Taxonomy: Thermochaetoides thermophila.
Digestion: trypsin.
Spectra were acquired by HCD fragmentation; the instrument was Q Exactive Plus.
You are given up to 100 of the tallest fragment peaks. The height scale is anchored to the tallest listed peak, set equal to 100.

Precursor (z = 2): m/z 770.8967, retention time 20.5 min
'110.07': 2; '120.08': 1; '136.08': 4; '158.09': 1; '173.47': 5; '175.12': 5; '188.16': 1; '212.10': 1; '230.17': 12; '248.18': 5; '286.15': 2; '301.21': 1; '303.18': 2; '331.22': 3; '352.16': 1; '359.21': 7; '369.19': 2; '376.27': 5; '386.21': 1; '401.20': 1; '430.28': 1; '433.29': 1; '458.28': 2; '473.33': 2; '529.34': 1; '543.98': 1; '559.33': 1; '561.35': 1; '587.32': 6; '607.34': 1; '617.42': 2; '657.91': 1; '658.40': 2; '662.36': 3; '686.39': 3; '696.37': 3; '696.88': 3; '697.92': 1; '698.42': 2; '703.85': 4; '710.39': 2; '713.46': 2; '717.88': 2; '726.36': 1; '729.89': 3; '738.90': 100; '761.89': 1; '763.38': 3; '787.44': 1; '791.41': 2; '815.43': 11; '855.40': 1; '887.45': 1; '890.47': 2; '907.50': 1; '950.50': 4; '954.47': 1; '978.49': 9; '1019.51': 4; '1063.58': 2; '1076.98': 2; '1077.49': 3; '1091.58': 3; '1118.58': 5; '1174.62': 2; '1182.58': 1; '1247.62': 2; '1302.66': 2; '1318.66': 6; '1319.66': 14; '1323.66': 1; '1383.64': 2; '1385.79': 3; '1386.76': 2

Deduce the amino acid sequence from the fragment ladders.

The precursor appears at m/z 770.8967 with charge 2+; its neutral mass is 1539.779 Da.

y series read C-terminus first; origin at water plus a proton (19.018):
y1 175.12: +156.10 = R
y2 303.18: +128.06 = Q
y? 726.36: +423.18 = residues not identified by this step
y? 855.40: +129.04 = E
y? 954.47: +99.07 = V
y? 1182.58: +228.11 = possibly D + L/I, or E + V, or M + P
Remainder from the last y ion to MH+: 358.21 = E with the terminal +229.16

The b ions, taken from the N-terminus, build up from a proton (1.007):
b1 359.21: +358.20 = E with the terminal +229.16
b2 458.28: +99.07 = V
b3 587.32: +129.04 = E
b4 686.39: +99.07 = V
b5 815.43: +129.04 = E
b6 978.49: +163.06 = Y
b7 1091.58: +113.09 = L/I
Between the last b ion and the whole peptide (MH+ - H2O): 431.20 = residues not identified by this step

From b 1091.58, y 303.18 and the neutral mass: 147.03 = M(+15.99)

The matched sequence, [TMT6plex]-EVEVEYLM[Oxidation]QR, has a theoretical mass of 1539.781 Da. Telling L from I takes more than these masses.

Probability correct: 0.99
Ions assigned:
738.90	p-CH4SO++
230.17	intact tag
815.43	b5
978.49	b6
359.21	b1
587.32	b3
175.12	y1
1118.58	y9-CH4SO
950.50	a6
136.08	Y immonium
1019.51	y8-CH4SO
1091.58	b7
662.36	y5-CH4SO
686.39	b4
331.22	a1
1063.58	a7
458.28	b2
890.47	y7-CH4SO
286.15	y2-NH3
1174.62	b8-CH4SO
303.18	y2
791.41	y6-CH4SO
954.47	y7
1182.58	y9
761.89	p-H2O++
726.36	y5
430.28	a2
158.09	y1-NH3
855.40	y6
559.33	a3
386.21	y3-CH4SO
787.44	a5